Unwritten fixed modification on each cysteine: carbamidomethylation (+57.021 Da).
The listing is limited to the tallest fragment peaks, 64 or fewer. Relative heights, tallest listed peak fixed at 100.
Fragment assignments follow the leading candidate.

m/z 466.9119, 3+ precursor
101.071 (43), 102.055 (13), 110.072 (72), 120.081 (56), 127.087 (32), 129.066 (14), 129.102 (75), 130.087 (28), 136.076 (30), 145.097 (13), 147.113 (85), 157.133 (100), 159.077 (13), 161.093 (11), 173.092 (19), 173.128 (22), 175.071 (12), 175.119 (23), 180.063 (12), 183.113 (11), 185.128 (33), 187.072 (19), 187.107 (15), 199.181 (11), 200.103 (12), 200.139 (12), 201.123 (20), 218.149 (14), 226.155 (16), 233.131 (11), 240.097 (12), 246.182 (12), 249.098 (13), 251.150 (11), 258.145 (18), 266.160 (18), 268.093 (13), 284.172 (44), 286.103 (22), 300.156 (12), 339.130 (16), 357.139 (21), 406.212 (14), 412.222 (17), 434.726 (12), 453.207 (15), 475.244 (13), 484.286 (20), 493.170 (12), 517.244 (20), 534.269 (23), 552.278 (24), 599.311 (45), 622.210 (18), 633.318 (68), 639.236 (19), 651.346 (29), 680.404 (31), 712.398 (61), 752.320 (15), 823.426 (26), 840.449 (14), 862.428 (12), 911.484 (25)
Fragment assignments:
147.113  y1
284.172  y2
484.286  y4
599.311  y5
712.398  y6
840.449  y7
911.484  y8
185.128  b2
300.156  b3
129.102  y1-H2O
130.087  y1-NH3
266.160  y2-H2O
823.426  y7-NH3
412.222  y7-NH3++
157.133  a2
453.207  internal DSLH
101.071  Q immonium
110.072  H immonium
Assignment: LADSTAQLDSLHK (0.99)
Mods: none; Molecular formula: C59H99N17O22; Intensity explained: 46%; Bond coverage: 9 of 12; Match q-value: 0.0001; Protein: Ribosome-binding protein 1a (rrbp1a, B8A4D7); Position in protein: 940-952; Organism: Danio rerio; Residues the ladder does not order: L1-A2, S4-T5, S10-L11

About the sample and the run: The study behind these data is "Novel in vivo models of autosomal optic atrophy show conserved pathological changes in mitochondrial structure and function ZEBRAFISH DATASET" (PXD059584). Sample: Danio rerio. Sample details: material: larval heads. Peptides were produced with trypsin as the protease. Note that the instrument was Q Exactive. Multiply charged fragments may be listed at their singly charged m/z, since the data were charge-deconvoluted.